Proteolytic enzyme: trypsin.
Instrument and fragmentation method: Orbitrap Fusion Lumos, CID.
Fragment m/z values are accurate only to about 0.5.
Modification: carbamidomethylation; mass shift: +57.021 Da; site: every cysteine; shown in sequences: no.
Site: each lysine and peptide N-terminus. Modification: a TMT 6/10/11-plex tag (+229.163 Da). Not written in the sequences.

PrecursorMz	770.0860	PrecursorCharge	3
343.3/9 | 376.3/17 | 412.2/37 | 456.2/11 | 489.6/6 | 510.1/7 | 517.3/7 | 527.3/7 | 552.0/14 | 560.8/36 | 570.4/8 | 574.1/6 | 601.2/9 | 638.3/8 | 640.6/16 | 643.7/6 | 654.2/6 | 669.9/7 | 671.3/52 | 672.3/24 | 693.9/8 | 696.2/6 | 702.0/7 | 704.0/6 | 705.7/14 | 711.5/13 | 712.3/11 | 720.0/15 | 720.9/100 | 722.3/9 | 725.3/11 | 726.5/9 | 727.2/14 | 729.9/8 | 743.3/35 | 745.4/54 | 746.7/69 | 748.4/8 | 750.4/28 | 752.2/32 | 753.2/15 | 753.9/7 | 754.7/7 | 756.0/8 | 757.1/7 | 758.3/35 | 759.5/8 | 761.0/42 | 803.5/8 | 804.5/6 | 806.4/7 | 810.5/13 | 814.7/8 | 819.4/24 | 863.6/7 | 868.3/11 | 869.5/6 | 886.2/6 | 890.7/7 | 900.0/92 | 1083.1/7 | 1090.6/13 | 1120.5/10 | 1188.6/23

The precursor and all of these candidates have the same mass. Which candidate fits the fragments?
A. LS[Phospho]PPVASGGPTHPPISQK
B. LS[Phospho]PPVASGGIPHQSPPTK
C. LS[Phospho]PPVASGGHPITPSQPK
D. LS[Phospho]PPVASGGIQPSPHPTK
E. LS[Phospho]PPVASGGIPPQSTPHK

Chosen: B (LS[Phospho]PPVASGGIPHQSPPTK). Matched b and y ions: 9 for A, 17 for B, 11 for C, 13 for D and 11 for E.

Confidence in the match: confident, 99%
What each peak is:
m/z 376.3: y1 +K
m/z 671.3: y4 +PPT
m/z 758.3: y5 +S
m/z 1120.5: y8 +PHQ
m/z 560.8: y8²⁺
m/z 900.0: y16²⁺
m/z 343.3: b1 +L
m/z 510.1: b2 +S[Phospho]
m/z 803.5: b5 +PPV
m/z 1188.6: b10
m/z 863.6: b7-H3PO4
m/z 489.6: b9-H3PO4²⁺
m/z 1090.6: b10-H3PO4
m/z 727.2: b13-H3PO4²⁺
m/z 810.5: b14-H2O²⁺
m/z 412.2: b2-H3PO4 or y9³⁺
m/z 819.4: b14²⁺ or b15-H3PO4²⁺
m/z 868.3: b15²⁺ or y6-H2O
m/z 672.3: y4 isotope